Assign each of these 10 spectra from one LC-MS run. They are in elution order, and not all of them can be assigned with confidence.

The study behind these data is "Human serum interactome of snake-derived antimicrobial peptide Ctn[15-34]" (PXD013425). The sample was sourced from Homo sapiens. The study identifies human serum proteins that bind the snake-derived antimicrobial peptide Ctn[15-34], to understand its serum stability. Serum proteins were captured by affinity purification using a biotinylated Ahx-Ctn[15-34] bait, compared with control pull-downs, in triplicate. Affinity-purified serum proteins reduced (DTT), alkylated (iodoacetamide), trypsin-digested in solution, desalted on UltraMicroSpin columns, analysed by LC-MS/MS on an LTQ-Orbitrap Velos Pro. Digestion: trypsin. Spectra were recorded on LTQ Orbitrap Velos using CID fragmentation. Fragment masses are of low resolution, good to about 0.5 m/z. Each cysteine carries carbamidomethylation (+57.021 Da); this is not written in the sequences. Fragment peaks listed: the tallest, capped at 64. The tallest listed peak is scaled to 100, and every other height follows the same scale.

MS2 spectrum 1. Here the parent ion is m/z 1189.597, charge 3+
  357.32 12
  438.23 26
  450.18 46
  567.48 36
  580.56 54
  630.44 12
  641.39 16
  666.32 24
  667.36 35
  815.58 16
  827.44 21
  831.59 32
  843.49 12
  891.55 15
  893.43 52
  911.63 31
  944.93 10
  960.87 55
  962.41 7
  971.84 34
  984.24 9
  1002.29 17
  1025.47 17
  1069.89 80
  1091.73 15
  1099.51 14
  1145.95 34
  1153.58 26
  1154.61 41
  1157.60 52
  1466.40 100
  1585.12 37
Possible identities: not identified

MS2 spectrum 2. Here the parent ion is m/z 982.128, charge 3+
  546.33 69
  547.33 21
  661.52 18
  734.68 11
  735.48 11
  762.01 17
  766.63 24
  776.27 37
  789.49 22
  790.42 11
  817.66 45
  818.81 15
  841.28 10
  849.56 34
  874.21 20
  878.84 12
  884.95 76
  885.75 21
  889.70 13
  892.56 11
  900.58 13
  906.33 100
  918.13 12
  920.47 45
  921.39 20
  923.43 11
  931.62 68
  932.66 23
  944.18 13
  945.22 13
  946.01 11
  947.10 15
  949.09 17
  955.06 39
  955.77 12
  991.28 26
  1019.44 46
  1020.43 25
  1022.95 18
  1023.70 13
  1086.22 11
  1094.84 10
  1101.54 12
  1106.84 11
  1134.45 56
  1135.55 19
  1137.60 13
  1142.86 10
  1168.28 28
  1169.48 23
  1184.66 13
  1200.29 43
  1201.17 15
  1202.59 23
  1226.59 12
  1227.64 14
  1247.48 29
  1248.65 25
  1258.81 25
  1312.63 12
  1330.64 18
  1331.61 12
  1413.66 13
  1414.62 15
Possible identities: {"IDSLLENDRQQTHM(ox)LDVMQDHFSR": 0.99}
Matched intensity: 50%
Residues the ladder does not order: I1-L4, L5-E6, N7-D8, R9-Q10, H21-R24
Peak labels:
  546.33 69 y4
  547.33 21 y4+i
  661.52 18 ?
  734.68 11 ?
  735.48 11 ?
  762.01 17 ?
  766.63 24 y12²⁺
  776.27 37 b13²⁺
  789.49 22 y6
  790.42 11 y6+i
  817.66 45 ?
  818.81 15 ?
  841.28 10 ?
  849.56 34 b14²⁺
  874.21 20 ?
  878.84 12 ?
  884.95 76 ?
  885.75 21 ?
  889.70 13 ?
  892.56 11 ?
  900.58 13 b8
  906.33 100 b15²⁺ or y22³⁺
  918.13 12 ?
  920.47 45 y7
  921.39 20 y7+i
  923.43 11 ?
  931.62 68 ?
  932.66 23 ?
  944.18 13 ?
  945.22 13 ?
  946.01 11 ?
  947.10 15 ?
  949.09 17 ?
  955.06 39 ?
  955.77 12 ?
  991.28 26 ?
  1019.44 46 y8
  1020.43 25 y8+i
  1022.95 18 y16²⁺
  1023.70 13 ?
  1086.22 11 ?
  1094.84 10 ?
  1101.54 12 ?
  1106.84 11 ?
  1134.45 56 y9
  1135.55 19 y9+i
  1137.60 13 y18²⁺
  1142.86 10 b19²⁺
  1168.28 28 ?
  1169.48 23 ?
  1184.66 13 b10
  1200.29 43 b20²⁺
  1201.17 15 ?
  1202.59 23 ?
  1226.59 12 ?
  1227.64 14 ?
  1247.48 29 y10
  1248.65 25 y10+i
  1258.81 25 y20²⁺
  1312.63 12 b11
  1330.64 18 ?
  1331.61 12 ?
  1413.66 13 b12
  1414.62 15 b12+i

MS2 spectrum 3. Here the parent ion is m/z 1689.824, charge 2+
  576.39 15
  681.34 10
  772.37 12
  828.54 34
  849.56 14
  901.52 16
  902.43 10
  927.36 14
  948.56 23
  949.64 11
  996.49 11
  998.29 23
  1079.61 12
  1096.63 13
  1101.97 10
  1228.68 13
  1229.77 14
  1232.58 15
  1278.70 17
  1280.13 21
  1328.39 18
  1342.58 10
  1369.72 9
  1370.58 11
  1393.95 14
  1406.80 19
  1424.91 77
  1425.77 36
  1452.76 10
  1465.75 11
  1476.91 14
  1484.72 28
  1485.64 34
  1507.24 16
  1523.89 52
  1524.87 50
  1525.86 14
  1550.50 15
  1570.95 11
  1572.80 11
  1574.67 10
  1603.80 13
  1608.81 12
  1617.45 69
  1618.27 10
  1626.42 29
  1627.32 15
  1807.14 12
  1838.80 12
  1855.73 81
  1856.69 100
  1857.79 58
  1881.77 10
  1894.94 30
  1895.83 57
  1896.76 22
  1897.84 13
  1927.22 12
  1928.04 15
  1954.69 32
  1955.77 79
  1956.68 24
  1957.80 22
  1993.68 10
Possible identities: {"LESEETMVLEAHDAQGDVPVTVTVHDFPGKK": 0.90}
Matched intensity: 44%
Residues the ladder does not order: L1-M7, V8-A11, A14-D17, P19-V20, T21-T23, H25-D26, F27-K31
Peak labels:
  576.39 15 y5
  681.34 10 ?
  772.37 12 ?
  828.54 34 y7
  849.56 14 ?
  901.52 16 b8-H2O
  902.43 10 b8-H2O+i
  927.36 14 y8
  948.56 23 ?
  949.64 11 ?
  996.49 11 ?
  998.29 23 ?
  1079.61 12 ?
  1096.63 13 ?
  1101.97 10 ?
  1228.68 13 y11
  1229.77 14 ?
  1232.58 15 b11
  1278.70 17 ?
  1280.13 21 y24²⁺
  1328.39 18 ?
  1342.58 10 ?
  1369.72 9 b12
  1370.58 11 ?
  1393.95 14 ?
  1406.80 19 y13-H2O
  1424.91 77 y13
  1425.77 36 y13+i
  1452.76 10 ?
  1465.75 11 ?
  1476.91 14 ?
  1484.72 28 b13
  1485.64 34 ?
  1507.24 16 ?
  1523.89 52 y14
  1524.87 50 y14+i
  1525.86 14 ?
  1550.50 15 ?
  1570.95 11 ?
  1572.80 11 ?
  1574.67 10 ?
  1603.80 13 ?
  1608.81 12 ?
  1617.45 69 ?
  1618.27 10 ?
  1626.42 29 ?
  1627.32 15 ?
  1807.14 12 ?
  1838.80 12 b17-NH3
  1855.73 81 b17
  1856.69 100 b17+i
  1857.79 58 ?
  1881.77 10 ?
  1894.94 30 y18
  1895.83 57 ?
  1896.76 22 ?
  1897.84 13 ?
  1927.22 12 ?
  1928.04 15 ?
  1954.69 32 b18
  1955.77 79 ?
  1956.68 24 ?
  1957.80 22 ?
  1993.68 10 ?

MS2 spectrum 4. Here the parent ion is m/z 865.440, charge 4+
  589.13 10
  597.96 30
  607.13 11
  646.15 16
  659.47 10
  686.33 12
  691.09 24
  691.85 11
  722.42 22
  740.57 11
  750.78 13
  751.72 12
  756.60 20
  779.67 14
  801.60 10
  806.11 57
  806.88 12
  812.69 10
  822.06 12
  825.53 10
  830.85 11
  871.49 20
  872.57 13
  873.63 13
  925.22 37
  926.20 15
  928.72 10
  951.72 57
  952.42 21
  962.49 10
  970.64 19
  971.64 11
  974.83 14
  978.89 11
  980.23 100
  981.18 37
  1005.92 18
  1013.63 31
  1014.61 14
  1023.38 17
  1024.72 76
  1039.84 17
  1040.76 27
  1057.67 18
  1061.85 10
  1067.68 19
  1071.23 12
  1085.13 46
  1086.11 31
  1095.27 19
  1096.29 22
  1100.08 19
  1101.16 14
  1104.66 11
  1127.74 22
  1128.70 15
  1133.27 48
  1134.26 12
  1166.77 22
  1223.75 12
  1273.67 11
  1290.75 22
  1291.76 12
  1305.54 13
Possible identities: {"ITCRKPDVSHGEMVSGFGPIYNYKDTIVFK": 0.99}
Matched intensity: 55%
Residues the ladder does not order: I1-K5, P6-D7, S15-F17, P19-I20, Y23-K24, D25-K30
Peak labels:
  589.13 10 ?
  597.96 30 b10²⁺
  607.13 11 ?
  646.15 16 ?
  659.47 10 b5
  686.33 12 ?
  691.09 24 b12²⁺
  691.85 11 ?
  722.42 22 y6
  740.57 11 ?
  750.78 13 ?
  751.72 12 ?
  756.60 20 b6 or b13²⁺
  779.67 14 y13²⁺
  801.60 10 ?
  806.11 57 b14²⁺
  806.88 12 ?
  812.69 10 ?
  822.06 12 ?
  825.53 10 ?
  830.85 11 ?
  871.49 20 b7
  872.57 13 b7+i
  873.63 13 ?
  925.22 37 y16²⁺
  926.20 15 ?
  928.72 10 ?
  951.72 57 b17²⁺
  952.42 21 ?
  962.49 10 ?
  970.64 19 b8
  971.64 11 b8+i
  974.83 14 y17²⁺
  978.89 11 ?
  980.23 100 b18²⁺
  981.18 37 ?
  1005.92 18 ?
  1013.63 31 y8
  1014.61 14 y8+i
  1023.38 17 ?
  1024.72 76 ?
  1039.84 17 ?
  1040.76 27 ?
  1057.67 18 b9
  1061.85 10 ?
  1067.68 19 ?
  1071.23 12 ?
  1085.13 46 b20²⁺
  1086.11 31 ?
  1095.27 19 ?
  1096.29 22 ?
  1100.08 19 ?
  1101.16 14 ?
  1104.66 11 y19²⁺
  1127.74 22 y9
  1128.70 15 y9+i
  1133.27 48 y20²⁺
  1134.26 12 ?
  1166.77 22 b21²⁺ or a10
  1223.75 12 b22²⁺ or a11
  1273.67 11 y10-NH3
  1290.75 22 y10
  1291.76 12 y10+i
  1305.54 13 ?

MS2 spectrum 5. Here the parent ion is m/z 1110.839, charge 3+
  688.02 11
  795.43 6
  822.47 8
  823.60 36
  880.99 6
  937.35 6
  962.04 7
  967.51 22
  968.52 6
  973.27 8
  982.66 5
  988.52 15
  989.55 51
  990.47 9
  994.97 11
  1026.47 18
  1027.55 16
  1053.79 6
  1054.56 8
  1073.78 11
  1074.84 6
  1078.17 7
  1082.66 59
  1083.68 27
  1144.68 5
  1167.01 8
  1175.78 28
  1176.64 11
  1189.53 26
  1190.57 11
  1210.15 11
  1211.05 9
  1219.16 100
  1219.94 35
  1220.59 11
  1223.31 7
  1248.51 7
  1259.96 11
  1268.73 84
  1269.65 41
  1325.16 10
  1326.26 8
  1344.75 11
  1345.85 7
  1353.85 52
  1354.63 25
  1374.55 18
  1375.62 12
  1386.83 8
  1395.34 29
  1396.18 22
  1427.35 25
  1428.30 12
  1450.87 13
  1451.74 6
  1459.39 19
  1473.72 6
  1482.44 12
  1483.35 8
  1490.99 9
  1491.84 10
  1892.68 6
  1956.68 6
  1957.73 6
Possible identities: {"WYQM(ox)GIVSWGEGCDRDGKYGFYTHVFR": 0.99}
Matched intensity: 55%
Residues the ladder does not order: W1-Y2, G12-C13, R15-D16, G17-K18, G20-F21, Y22-R27
Peak labels:
  688.02 11 y11²⁺
  795.43 6 b6
  822.47 8 y6
  823.60 36 y13²⁺
  880.99 6 y14²⁺
  937.35 6 ?
  962.04 7 ?
  967.51 22 ?
  968.52 6 ?
  973.27 8 ?
  982.66 5 ?
  988.52 15 ?
  989.55 51 y16²⁺
  990.47 9 ?
  994.97 11 ?
  1026.47 18 y8
  1027.55 16 ?
  1053.79 6 y17²⁺
  1054.56 8 ?
  1073.78 11 ?
  1074.84 6 ?
  1078.17 7 ?
  1082.66 59 y18²⁺
  1083.68 27 ?
  1144.68 5 ?
  1167.01 8 ?
  1175.78 28 y19²⁺
  1176.64 11 ?
  1189.53 26 y9
  1190.57 11 y9+i
  1210.15 11 y20-H2O²⁺
  1211.05 9 ?
  1219.16 100 y20²⁺
  1219.94 35 ?
  1220.59 11 ?
  1223.31 7 ?
  1248.51 7 ?
  1259.96 11 ?
  1268.73 84 y21²⁺
  1269.65 41 ?
  1325.16 10 y22²⁺
  1326.26 8 ?
  1344.75 11 y23-H2O²⁺
  1345.85 7 ?
  1353.85 52 y23²⁺
  1354.63 25 ?
  1374.55 18 y11
  1375.62 12 y11+i
  1386.83 8 ?
  1395.34 29 ?
  1396.18 22 ?
  1427.35 25 y24²⁺
  1428.30 12 ?
  1450.87 13 ?
  1451.74 6 ?
  1459.39 19 ?
  1473.72 6 ?
  1482.44 12 ?
  1483.35 8 ?
  1490.99 9 y25²⁺
  1491.84 10 ?
  1892.68 6 ?
  1956.68 6 b16
  1957.73 6 b16+i

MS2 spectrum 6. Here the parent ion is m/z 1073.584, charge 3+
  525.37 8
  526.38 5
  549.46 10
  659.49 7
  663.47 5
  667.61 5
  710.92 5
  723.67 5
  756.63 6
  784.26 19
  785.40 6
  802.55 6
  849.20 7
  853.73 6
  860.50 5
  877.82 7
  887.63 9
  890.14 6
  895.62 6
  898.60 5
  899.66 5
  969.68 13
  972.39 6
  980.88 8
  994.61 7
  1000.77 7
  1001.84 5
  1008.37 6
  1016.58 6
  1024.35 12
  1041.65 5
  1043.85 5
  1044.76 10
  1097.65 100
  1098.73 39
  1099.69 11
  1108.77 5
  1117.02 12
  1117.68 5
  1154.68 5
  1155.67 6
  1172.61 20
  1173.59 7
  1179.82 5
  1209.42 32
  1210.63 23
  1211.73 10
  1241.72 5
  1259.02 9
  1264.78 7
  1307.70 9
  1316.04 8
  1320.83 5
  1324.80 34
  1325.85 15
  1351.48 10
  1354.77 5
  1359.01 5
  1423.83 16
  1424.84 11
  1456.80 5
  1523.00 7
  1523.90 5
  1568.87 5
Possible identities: {"ETWTANVGKGQPSVLQVVNLPIVERPVCK": 0.99}
Matched intensity: 61%
Residues the ladder does not order: E1-T4, G8-K9, G10-Q11, P12-L15, N19-L20, P21-I22, V23-E24, P26-V27, C28-K29
Peak labels:
  525.37 8 ?
  526.38 5 ?
  549.46 10 y9²⁺
  659.49 7 y5
  663.47 5 ?
  667.61 5 ?
  710.92 5 ?
  723.67 5 ?
  756.63 6 ?
  784.26 19 ?
  785.40 6 ?
  802.55 6 b7
  849.20 7 b16²⁺
  853.73 6 ?
  860.50 5 ?
  877.82 7 ?
  887.63 9 y7
  890.14 6 ?
  895.62 6 ?
  898.60 5 b17²⁺
  899.66 5 ?
  969.68 13 ?
  972.39 6 ?
  980.88 8 ?
  994.61 7 ?
  1000.77 7 ?
  1001.84 5 ?
  1008.37 6 ?
  1016.58 6 a10
  1024.35 12 y18²⁺
  1041.65 5 ?
  1043.85 5 ?
  1044.76 10 ?
  1097.65 100 y9
  1098.73 39 y9+i
  1099.69 11 ?
  1108.77 5 ?
  1117.02 12 y20²⁺
  1117.68 5 ?
  1154.68 5 b11-H2O
  1155.67 6 b11-NH3
  1172.61 20 b11
  1173.59 7 b11+i
  1179.82 5 ?
  1209.42 32 y22²⁺
  1210.63 23 ?
  1211.73 10 ?
  1241.72 5 ?
  1259.02 9 y23²⁺
  1264.78 7 ?
  1307.70 9 ?
  1316.04 8 y24²⁺
  1320.83 5 ?
  1324.80 34 y11
  1325.85 15 y11+i
  1351.48 10 y25²⁺
  1354.77 5 ?
  1359.01 5 b25²⁺
  1423.83 16 y12
  1424.84 11 y12+i
  1456.80 5 b27²⁺
  1523.00 7 y13
  1523.90 5 y13+i
  1568.87 5 b15

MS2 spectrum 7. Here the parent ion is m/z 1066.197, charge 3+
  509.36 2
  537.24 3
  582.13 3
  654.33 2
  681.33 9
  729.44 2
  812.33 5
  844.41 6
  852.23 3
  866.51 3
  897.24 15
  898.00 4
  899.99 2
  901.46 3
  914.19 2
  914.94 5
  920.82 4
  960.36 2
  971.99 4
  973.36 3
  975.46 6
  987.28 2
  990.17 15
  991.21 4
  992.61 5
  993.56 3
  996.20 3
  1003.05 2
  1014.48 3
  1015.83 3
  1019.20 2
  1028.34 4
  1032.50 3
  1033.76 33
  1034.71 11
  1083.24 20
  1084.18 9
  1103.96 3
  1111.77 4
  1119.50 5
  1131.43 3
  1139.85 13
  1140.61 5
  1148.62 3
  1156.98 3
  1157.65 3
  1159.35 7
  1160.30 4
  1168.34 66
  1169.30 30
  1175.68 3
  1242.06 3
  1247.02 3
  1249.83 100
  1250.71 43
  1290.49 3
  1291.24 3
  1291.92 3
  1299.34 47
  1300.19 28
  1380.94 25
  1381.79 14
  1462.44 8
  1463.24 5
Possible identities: {"DGTYYVYGIVSWGLECGKRPGVYTQVTK": 0.90}
Matched intensity: 57%
Residues the ladder does not order: D1-T3, G13-K18, P20-K28
Peak labels:
  509.36 2 ?
  537.24 3 ?
  582.13 3 ?
  654.33 2 ?
  681.33 9 b6-H2O
  729.44 2 ?
  812.33 5 ?
  844.41 6 ?
  852.23 3 ?
  866.51 3 ?
  897.24 15 y16²⁺
  898.00 4 ?
  899.99 2 ?
  901.46 3 b8-H2O
  914.19 2 ?
  914.94 5 ?
  920.82 4 ?
  960.36 2 ?
  971.99 4 ?
  973.36 3 ?
  975.46 6 ?
  987.28 2 ?
  990.17 15 y17²⁺
  991.21 4 ?
  992.61 5 y9
  993.56 3 y9+i
  996.20 3 ?
  1003.05 2 ?
  1014.48 3 b9-H2O
  1015.83 3 ?
  1019.20 2 ?
  1028.34 4 ?
  1032.50 3 b9
  1033.76 33 y18²⁺
  1034.71 11 ?
  1083.24 20 y19²⁺
  1084.18 9 ?
  1103.96 3 ?
  1111.77 4 ?
  1119.50 5 ?
  1131.43 3 ?
  1139.85 13 y20²⁺
  1140.61 5 ?
  1148.62 3 y10
  1156.98 3 ?
  1157.65 3 ?
  1159.35 7 ?
  1160.30 4 ?
  1168.34 66 y21²⁺
  1169.30 30 ?
  1175.68 3 ?
  1242.06 3 ?
  1247.02 3 ?
  1249.83 100 y22²⁺
  1250.71 43 ?
  1290.49 3 ?
  1291.24 3 ?
  1291.92 3 ?
  1299.34 47 y23²⁺
  1300.19 28 ?
  1380.94 25 y24²⁺
  1381.79 14 ?
  1462.44 8 y25²⁺
  1463.24 5 ?

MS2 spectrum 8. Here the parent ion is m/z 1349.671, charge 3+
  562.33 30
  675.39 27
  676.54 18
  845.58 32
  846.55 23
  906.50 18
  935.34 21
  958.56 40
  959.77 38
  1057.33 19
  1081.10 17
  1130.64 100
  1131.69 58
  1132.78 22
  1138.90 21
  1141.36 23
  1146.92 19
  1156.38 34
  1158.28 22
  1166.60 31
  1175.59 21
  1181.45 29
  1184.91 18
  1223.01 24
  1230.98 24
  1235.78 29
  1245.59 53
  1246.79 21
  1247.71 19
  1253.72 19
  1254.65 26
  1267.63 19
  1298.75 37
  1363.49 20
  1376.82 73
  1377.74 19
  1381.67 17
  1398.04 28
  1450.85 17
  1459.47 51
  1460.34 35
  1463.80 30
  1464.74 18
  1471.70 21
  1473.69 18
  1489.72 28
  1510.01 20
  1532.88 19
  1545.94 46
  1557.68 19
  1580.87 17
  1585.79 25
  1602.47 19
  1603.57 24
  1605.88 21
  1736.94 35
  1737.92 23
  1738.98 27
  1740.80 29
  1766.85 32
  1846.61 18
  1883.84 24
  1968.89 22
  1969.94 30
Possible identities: {"LKDPVKMGPTVSPICLPGTSSDYNLMDGDLGLISGWGR": 0.90}
Matched intensity: 59%
Residues the ladder does not order: L1-D3, P4-V11, P13-I14, C15-L16, P17-S20, S21-D22, G28-D29, G31-L32, S34-R38
Peak labels:
  562.33 30 y5
  675.39 27 y6
  676.54 18 ?
  845.58 32 y8
  846.55 23 ?
  906.50 18 ?
  935.34 21 ?
  958.56 40 y9
  959.77 38 ?
  1057.33 19 ?
  1081.10 17 ?
  1130.64 100 y11
  1131.69 58 y11+i
  1132.78 22 ?
  1138.90 21 ?
  1141.36 23 b22²⁺
  1146.92 19 ?
  1156.38 34 y22²⁺
  1158.28 22 ?
  1166.60 31 b11
  1175.59 21 ?
  1181.45 29 ?
  1184.91 18 ?
  1223.01 24 b23²⁺
  1230.98 24 y35³⁺
  1235.78 29 b12-H2O
  1245.59 53 y12
  1246.79 21 y12+i
  1247.71 19 ?
  1253.72 19 b12
  1254.65 26 ?
  1267.63 19 ?
  1298.75 37 ?
  1363.49 20 ?
  1376.82 73 y13
  1377.74 19 y13+i
  1381.67 17 ?
  1398.04 28 y26²⁺
  1450.85 17 ?
  1459.47 51 b27²⁺
  1460.34 35 ?
  1463.80 30 b14
  1464.74 18 b14+i
  1471.70 21 y14-H2O
  1473.69 18 ?
  1489.72 28 y14
  1510.01 20 ?
  1532.88 19 ?
  1545.94 46 ?
  1557.68 19 ?
  1580.87 17 y30-H2O²⁺
  1585.79 25 y15-H2O
  1602.47 19 ?
  1603.57 24 ?
  1605.88 21 b15-H2O
  1736.94 35 b16
  1737.92 23 b16+i
  1738.98 27 y33-H2O²⁺
  1740.80 29 ?
  1766.85 32 y16
  1846.61 18 ?
  1883.84 24 ?
  1968.89 22 y18
  1969.94 30 y18+i

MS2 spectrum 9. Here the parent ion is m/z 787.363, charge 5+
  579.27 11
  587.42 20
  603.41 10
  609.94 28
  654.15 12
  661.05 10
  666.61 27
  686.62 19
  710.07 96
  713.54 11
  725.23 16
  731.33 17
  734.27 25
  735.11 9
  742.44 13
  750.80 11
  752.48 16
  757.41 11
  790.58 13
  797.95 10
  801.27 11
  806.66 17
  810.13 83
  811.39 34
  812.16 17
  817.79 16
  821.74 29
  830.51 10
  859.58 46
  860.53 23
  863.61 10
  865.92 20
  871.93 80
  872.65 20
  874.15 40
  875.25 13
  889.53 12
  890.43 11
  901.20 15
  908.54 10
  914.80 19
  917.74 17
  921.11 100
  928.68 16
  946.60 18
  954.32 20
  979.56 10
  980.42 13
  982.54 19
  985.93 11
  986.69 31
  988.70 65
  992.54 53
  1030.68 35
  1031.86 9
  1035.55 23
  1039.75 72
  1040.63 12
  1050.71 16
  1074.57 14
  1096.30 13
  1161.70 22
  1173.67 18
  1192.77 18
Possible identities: {"VKDMENLEDVFYQMIDESQSLSLCGM(ox)VWEHRK": 0.98}
Matched intensity: 45%
Residues the ladder does not order: V1-E5, N6-L7, S20-L21, S22-K32
Peak labels:
  579.27 11 ?
  587.42 20 b10²⁺
  603.41 10 b5
  609.94 28 ?
  654.15 12 ?
  661.05 10 b11²⁺
  666.61 27 ?
  686.62 19 ?
  710.07 96 y11²⁺
  713.54 11 ?
  725.23 16 ?
  731.33 17 ?
  734.27 25 ?
  735.11 9 ?
  742.44 13 b12²⁺
  750.80 11 ?
  752.48 16 ?
  757.41 11 ?
  790.58 13 ?
  797.95 10 ?
  801.27 11 ?
  806.66 17 ?
  810.13 83 y13²⁺
  811.39 34 ?
  812.16 17 ?
  817.79 16 ?
  821.74 29 ?
  830.51 10 b7
  859.58 46 ?
  860.53 23 ?
  863.61 10 ?
  865.92 20 ?
  871.93 80 b14²⁺ or y21³⁺
  872.65 20 ?
  874.15 40 y14²⁺
  875.25 13 ?
  889.53 12 ?
  890.43 11 ?
  901.20 15 ?
  908.54 10 ?
  914.80 19 ?
  917.74 17 ?
  921.11 100 y22³⁺
  928.68 16 b15²⁺
  946.60 18 ?
  954.32 20 ?
  979.56 10 ?
  980.42 13 ?
  982.54 19 ?
  985.93 11 b16²⁺
  986.69 31 ?
  988.70 65 ?
  992.54 53 y24³⁺
  1030.68 35 ?
  1031.86 9 ?
  1035.55 23 ?
  1039.75 72 y17²⁺
  1040.63 12 ?
  1050.71 16 b17²⁺
  1074.57 14 b9
  1096.30 13 y18²⁺
  1161.70 22 y19²⁺
  1173.67 18 b10
  1192.77 18 ?

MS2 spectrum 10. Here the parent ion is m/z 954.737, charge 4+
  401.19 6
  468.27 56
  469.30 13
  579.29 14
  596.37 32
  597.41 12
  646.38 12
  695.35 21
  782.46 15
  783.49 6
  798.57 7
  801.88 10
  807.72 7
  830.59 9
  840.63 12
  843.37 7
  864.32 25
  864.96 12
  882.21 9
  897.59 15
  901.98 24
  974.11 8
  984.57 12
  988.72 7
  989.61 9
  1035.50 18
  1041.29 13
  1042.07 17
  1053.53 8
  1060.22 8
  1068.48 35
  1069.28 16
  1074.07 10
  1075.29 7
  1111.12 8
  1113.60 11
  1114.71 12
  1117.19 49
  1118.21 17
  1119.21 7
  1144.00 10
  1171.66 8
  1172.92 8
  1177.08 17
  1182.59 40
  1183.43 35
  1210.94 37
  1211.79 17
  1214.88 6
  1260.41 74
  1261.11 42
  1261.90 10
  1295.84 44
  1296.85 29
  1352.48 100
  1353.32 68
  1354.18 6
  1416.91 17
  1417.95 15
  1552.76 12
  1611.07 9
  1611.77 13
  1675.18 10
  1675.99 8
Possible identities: {"VFQYIDLHQDEFVQTLKEWVAIESDSVQPVPR": 0.99}
Matched intensity: 56%
Residues the ladder does not order: V1-Q14, T15-K17, E18-W19, P29-V30, P31-R32
Peak labels:
  401.19 6 ?
  468.27 56 y4
  469.30 13 y4+i
  579.29 14 y5-NH3
  596.37 32 y5
  597.41 12 y5+i
  646.38 12 ?
  695.35 21 y6
  782.46 15 y7
  783.49 6 y7+i
  798.57 7 ?
  801.88 10 ?
  807.72 7 b19³⁺
  830.59 9 ?
  840.63 12 b20³⁺
  843.37 7 ?
  864.32 25 b21³⁺
  864.96 12 ?
  882.21 9 b14²⁺
  897.59 15 y8
  901.98 24 b22³⁺
  974.11 8 b24³⁺ or y25-H2O³⁺
  984.57 12 y9
  988.72 7 ?
  989.61 9 ?
  1035.50 18 ?
  1041.29 13 b26³⁺
  1042.07 17 ?
  1053.53 8 b17²⁺
  1060.22 8 ?
  1068.48 35 ?
  1069.28 16 ?
  1074.07 10 ?
  1075.29 7 ?
  1111.12 8 ?
  1113.60 11 y10
  1114.71 12 ?
  1117.19 49 b28³⁺
  1118.21 17 ?
  1119.21 7 ?
  1144.00 10 ?
  1171.66 8 ?
  1172.92 8 ?
  1177.08 17 ?
  1182.59 40 b30³⁺
  1183.43 35 ?
  1210.94 37 b19²⁺
  1211.79 17 ?
  1214.88 6 ?
  1260.41 74 b20²⁺
  1261.11 42 ?
  1261.90 10 ?
  1295.84 44 b21²⁺
  1296.85 29 ?
  1352.48 100 b22²⁺
  1353.32 68 ?
  1354.18 6 ?
  1416.91 17 b23²⁺
  1417.95 15 ?
  1552.76 12 ?
  1611.07 9 b27²⁺
  1611.77 13 ?
  1675.18 10 b28²⁺
  1675.99 8 ?